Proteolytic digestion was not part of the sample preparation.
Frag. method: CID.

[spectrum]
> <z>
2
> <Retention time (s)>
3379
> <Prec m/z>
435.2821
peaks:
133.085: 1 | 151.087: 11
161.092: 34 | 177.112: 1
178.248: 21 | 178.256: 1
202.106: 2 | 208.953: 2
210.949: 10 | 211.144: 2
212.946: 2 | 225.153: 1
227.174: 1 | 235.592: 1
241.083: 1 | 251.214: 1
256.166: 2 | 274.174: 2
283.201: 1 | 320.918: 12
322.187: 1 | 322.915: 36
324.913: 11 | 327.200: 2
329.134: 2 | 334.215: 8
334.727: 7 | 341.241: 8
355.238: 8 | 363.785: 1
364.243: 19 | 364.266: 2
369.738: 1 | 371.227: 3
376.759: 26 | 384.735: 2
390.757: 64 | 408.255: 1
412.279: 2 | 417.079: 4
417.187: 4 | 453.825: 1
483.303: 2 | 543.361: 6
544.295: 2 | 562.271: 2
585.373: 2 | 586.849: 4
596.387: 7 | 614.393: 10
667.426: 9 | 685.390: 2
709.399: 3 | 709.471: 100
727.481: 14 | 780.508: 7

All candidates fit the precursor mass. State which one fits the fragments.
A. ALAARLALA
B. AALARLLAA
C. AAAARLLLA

(B)
Counting the matched b and y ions gives 11 for A, 14 for B and 6 for C.

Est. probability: 99%
Assigned peaks: 161.092 -> y2 +AA | 274.174 -> y3 +L | 543.361 -> y5 +RL | 614.393 -> y6 +A | 727.481 -> y7 +L | 364.243 -> y7^2+ | 256.166 -> b3 +AAL | 327.200 -> b4 +A | 483.303 -> b5 +R | 596.387 -> b6 +L | 709.471 -> b7 +L | 355.238 -> b7^2+ | 780.508 -> b8 +A | 390.757 -> b8^2+ | 227.174 -> LL internal